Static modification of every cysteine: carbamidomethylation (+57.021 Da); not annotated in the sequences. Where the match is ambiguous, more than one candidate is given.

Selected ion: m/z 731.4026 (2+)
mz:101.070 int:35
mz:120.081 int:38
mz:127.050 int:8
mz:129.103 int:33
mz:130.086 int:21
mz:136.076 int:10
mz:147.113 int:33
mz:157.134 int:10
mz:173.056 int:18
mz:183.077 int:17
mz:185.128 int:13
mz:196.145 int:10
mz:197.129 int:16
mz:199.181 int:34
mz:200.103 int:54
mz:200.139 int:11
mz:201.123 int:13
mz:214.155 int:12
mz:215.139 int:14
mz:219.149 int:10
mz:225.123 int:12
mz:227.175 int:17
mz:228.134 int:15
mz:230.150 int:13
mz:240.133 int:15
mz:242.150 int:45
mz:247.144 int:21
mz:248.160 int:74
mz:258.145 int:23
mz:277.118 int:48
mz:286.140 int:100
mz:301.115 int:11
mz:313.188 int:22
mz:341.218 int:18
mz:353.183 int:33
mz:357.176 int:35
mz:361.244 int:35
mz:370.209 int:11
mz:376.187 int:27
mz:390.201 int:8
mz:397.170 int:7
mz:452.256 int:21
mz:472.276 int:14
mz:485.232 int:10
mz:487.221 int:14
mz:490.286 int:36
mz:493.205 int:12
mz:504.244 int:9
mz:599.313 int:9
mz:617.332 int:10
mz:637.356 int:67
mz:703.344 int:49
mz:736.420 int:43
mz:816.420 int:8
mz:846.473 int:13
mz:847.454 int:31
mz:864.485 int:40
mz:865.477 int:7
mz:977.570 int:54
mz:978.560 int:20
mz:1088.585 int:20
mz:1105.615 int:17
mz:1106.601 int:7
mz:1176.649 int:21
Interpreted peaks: 147.113 [y1 +K] | 248.160 [y2 +T] | 361.244 [y3 +I] | 490.286 [y4 +E] | 637.356 [y5 +F] | 736.420 [y6 +V] | 864.485 [y7 +Q] | 977.570 [y8 +L] | 1105.615 [y9 +Q] | 1176.649 [y10 +A] | 173.056 [b2 +GD] | 286.140 [b3 +I] | 357.176 [b4 +A] | 485.232 [b5 +Q] | 129.103 [y1-H2O] | 130.086 [y1-NH3] | 230.150 [y2-H2O] | 472.276 [y4-H2O] | 846.473 [y7-H2O] | 847.454 [y7-NH3] | 1088.585 [y9-NH3] | 258.145 [a3] | 157.134 [int IA-CO] | 185.128 [int IA] | 197.129 [int IT-H2O] | 200.103 [int AQ] | 200.139 [int QV-CO] | 214.155 [int QL-CO] | 215.139 [int IT] | 219.149 [int VF-CO] | 228.134 [int QV] | 242.150 [int QL] | 247.144 [int VF] | 277.118 [int FE] | 313.188 [int IAQ] | 341.218 [int LQV] | 370.209 [int QLQ] | 376.187 [int VFE] | 390.201 [int FEI] | 504.244 [int QVFE] | 101.070 [immonium Q] | 120.081 [immonium F]
ID: GDIAQLQVFEITK [confident]
Modifications: none
Chemical formula: C66H108N16O21
Monoisotopic mass: 1460.7875 Da
Precursor error: +2.2 ppm
Matched intensity: 78%
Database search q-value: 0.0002
Protein: V-type ATP synthase alpha chain (atpA, S6A0N7)
Location: 48-60
Observed mass: 1460.791 Da
Residues the ladder does not order: G1-D2

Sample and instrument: Experimental condition: organism: Treponema pedis; material: cell pellet. Proteolysis was carried out with trypsin. Measurements were performed with Q Exactive as the instrument.